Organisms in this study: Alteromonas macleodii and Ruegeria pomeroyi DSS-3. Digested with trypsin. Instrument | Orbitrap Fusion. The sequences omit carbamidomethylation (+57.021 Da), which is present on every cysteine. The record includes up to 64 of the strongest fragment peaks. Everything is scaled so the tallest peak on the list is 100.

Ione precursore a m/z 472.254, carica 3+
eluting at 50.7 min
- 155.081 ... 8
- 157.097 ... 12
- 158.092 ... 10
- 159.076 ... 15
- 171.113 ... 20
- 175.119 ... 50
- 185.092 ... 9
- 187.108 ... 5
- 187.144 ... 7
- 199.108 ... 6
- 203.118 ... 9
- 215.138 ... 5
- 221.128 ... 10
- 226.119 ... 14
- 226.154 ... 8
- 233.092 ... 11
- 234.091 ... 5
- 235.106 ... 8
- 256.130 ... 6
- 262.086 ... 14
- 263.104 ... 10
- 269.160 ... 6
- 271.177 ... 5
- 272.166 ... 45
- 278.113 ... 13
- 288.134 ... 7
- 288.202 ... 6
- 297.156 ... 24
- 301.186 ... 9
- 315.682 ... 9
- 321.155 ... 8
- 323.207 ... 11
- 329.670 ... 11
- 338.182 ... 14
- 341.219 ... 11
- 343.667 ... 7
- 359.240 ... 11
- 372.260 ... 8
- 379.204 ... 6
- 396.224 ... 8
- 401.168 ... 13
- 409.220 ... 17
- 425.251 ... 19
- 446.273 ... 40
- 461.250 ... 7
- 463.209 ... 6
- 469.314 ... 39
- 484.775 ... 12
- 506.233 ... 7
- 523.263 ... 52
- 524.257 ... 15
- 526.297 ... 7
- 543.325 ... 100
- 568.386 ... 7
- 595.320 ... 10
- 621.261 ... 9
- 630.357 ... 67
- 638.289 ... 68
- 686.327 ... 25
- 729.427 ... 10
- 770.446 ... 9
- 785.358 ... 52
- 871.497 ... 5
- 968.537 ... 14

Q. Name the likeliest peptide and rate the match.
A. TCKPGAAVSPSALR (confidence 0.99)

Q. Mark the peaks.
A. y(5)+ at 543.325, y(6)+ at 630.357, y(1)+ at 175.119, y(5)++ at 272.166, y(4)+ at 446.273, b(7)+ at 686.327, PGAA internal at 297.156, PGA internal at 226.119, b(2)+ at 262.086, y(3)+ at 359.240, y(1)-NH3+ at 158.092, y(7)+ at 729.427, y(6)++ at 315.682, PGAAV internal at 396.224, b(7)++ at 343.667, y(5)-NH3+ at 526.297, PSA internal at 256.130, y(2)+ at 288.202, y(9)+ at 871.497, y(2)-NH3+ at 271.177, a(2)+ at 234.091
Probably mixed in: AVYNPTSDVPPKK (3+, m/z 472.59): b(2)+ at 171.113, y(3)+ at 372.260, y(4)+ at 469.314, y(5)+ at 568.386, y(7)+ at 770.446, y(9)+ at 968.537